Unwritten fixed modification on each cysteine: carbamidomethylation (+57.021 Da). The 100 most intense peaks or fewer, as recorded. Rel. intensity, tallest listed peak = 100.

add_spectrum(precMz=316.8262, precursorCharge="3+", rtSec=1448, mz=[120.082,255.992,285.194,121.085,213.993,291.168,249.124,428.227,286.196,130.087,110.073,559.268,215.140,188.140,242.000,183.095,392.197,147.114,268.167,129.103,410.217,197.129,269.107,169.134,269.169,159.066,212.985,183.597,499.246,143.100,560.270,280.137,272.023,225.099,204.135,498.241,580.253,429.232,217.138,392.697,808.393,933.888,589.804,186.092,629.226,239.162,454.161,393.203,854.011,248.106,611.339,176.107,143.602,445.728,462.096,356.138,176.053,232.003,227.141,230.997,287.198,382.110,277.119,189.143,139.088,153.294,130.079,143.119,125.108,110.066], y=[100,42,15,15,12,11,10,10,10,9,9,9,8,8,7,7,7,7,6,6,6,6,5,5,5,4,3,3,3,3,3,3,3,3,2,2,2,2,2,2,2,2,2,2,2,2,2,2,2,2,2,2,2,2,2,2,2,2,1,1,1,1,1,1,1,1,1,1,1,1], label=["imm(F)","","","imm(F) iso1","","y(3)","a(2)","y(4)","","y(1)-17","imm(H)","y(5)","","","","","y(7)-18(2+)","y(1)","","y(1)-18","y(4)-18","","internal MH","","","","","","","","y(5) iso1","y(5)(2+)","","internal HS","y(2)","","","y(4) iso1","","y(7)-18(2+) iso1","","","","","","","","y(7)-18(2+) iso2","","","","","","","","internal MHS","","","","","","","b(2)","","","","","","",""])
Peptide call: FELMHSGK
Match probability: 0.99
Precursor mass error: +3.5 ppm
Protein match: Alcohol dehydrogenase class-3 (ADH5, P11766)
Position in protein: 359-366
Species: Homo sapiens
Precursor neutral mass: 947.457 Da
Stretches of unproven order: F1-E2

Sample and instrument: Source species: Homo sapiens. Acquired with HCD fragmentation.